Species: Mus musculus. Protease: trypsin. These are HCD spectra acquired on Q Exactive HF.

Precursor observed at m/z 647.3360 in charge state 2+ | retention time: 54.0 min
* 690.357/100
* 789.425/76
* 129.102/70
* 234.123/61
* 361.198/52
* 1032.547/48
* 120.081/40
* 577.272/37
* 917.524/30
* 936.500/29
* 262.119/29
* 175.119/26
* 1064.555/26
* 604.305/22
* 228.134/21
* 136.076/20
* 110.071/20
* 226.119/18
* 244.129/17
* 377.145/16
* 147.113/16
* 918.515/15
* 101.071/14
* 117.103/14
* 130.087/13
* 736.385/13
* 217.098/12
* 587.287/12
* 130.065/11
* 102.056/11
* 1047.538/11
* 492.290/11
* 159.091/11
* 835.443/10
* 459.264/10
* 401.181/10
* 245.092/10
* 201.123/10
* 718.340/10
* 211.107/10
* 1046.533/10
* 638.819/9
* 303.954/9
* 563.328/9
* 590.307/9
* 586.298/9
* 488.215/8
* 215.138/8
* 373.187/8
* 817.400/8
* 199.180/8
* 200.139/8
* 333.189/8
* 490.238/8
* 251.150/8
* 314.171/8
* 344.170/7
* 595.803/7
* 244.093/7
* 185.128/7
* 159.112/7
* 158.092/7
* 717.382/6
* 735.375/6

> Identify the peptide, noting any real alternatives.
NFDKVLSEWR [secure, 99%]

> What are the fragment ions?
m/z 102.056: immonium E
m/z 120.081: immonium F
m/z 158.092: y1-NH3+
m/z 159.091: immonium W
m/z 175.119: y1+
m/z 201.123: int LS
m/z 234.123: a2+
m/z 244.129: int DK
m/z 245.092: b2-NH3+
m/z 262.119: b2+
m/z 344.170: y2-NH3+
m/z 361.198: y2+
m/z 377.145: b3+
m/z 459.264: y7++
m/z 488.215: b4-NH3+
m/z 490.238: y3+
m/z 577.272: y4+
m/z 586.298: b5-H2O+
m/z 587.287: b5-NH3+
m/z 590.307: y9++
m/z 604.305: b5+
m/z 638.819: parent-NH3++
m/z 690.357: y5+
m/z 789.425: y6+
m/z 917.524: y7+
m/z 1032.547: y8+

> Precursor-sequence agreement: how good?
Calculation gives m/z 647.3329, hence an error of +4.7 ppm.

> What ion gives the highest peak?
m/z 690.357, ion y5+, the last 5 residues (LSEWR), charge 1+.

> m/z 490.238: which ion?
The ion y3+ gives the peak at m/z 490.238; it corresponds to the last 3 residues (EWR), charge 1+.

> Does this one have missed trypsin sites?
missed=1; after K4.